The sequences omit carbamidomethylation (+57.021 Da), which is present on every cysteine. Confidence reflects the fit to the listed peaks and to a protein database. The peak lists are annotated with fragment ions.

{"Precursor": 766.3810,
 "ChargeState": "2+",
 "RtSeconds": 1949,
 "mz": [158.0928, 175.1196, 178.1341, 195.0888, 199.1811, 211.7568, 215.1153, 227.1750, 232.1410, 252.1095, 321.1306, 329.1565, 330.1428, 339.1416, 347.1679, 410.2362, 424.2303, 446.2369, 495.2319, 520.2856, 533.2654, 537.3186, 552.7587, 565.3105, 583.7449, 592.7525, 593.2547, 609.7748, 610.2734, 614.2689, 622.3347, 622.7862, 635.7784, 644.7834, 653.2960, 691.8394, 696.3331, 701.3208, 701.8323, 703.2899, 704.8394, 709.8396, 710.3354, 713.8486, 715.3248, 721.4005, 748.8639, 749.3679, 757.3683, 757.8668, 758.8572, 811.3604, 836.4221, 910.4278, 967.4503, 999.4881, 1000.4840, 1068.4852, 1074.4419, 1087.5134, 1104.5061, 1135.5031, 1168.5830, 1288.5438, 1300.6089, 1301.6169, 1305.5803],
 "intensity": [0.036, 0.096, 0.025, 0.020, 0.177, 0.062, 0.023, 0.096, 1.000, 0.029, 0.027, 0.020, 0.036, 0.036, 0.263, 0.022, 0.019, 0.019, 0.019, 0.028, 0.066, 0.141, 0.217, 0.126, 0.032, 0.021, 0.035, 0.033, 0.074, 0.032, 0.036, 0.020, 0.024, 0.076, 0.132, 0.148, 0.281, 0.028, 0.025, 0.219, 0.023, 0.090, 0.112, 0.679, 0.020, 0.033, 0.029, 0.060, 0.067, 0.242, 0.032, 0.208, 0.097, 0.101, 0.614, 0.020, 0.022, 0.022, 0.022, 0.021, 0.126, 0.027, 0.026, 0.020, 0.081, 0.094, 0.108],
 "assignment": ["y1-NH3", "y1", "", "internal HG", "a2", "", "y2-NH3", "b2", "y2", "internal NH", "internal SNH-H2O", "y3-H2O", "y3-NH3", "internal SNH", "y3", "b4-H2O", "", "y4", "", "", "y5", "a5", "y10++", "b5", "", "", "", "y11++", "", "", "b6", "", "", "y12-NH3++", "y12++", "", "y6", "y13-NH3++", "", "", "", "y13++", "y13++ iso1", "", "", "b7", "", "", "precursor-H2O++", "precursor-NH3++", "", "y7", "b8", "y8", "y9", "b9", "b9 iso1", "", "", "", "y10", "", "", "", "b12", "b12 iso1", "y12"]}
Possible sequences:
- ILSNHGVDYSVN(deam)GR | 99%
Modifications: deamidation on N12
Calculated monoisotopic mass: 1530.7427 Da
Cleavages seen: 13 of 13
From protein: UDP-N-acetylglucosamine 1-carboxyvinyltransferase (murA, Q57F97)
Protein's organism: Brucella abortus
Observed mass: 1530.747 Da

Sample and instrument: Species of origin: Brucella abortus. Conditions of this sample: strain: 104-M; material: cells. The protease here was trypsin. MS instrument: Q Exactive.